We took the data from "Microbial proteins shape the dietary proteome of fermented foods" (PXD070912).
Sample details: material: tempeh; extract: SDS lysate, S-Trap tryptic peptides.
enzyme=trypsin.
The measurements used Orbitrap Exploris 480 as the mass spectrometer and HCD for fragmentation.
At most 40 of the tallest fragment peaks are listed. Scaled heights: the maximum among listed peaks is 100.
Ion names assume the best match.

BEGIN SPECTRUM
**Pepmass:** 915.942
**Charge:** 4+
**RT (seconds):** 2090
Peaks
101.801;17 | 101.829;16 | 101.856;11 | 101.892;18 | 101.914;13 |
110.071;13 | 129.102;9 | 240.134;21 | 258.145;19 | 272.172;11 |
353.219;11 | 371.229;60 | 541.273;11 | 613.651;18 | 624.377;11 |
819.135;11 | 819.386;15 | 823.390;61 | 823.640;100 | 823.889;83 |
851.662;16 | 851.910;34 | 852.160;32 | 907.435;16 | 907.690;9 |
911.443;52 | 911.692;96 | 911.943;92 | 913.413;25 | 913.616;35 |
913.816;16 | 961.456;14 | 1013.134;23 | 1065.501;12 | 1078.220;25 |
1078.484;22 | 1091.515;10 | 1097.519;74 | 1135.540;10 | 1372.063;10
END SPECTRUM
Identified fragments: 823.64: y32⁴⁺ isotope; 911.69: precursor-NH3⁴⁺; 911.94: b18-H2O²⁺; 823.89: y32⁴⁺ 2nd isotope; 1097.52: y32³⁺; 823.39: y32⁴⁺; 371.23: b3; 911.44: precursor-H2O⁴⁺; 851.91: y33⁴⁺ isotope; 852.16: y33⁴⁺ 2nd isotope; 1013.13: y29³⁺; 240.13: b2-H2O; 258.15: b2; 851.66: y33⁴⁺; 961.46: y8; 110.07: H immonium; 1065.50: y20²⁺; 353.22: b3-H2O; 541.27: y4; 624.38: b6; 129.10: y1-H2O
Best match: EKLPGVGGGNNNKEHAHTTTAPTTATN[+0.9840]HPADQHEK 30%; EKLPGVGGGN[+0.9840]NNKEHAHTTTAPTTATNHPADQHEK 5%; EKLPGVGGGNN[+0.9840]NKEHAHTTTAPTTATNHPADQHEK 5%; EKLPGVGGGNNN[+0.9840]KEHAHTTTAPTTATNHPADQHEK 5%; something unlisted 55%
The site of the modification is ambiguous.
Measured neutral mass: 3659.739 Da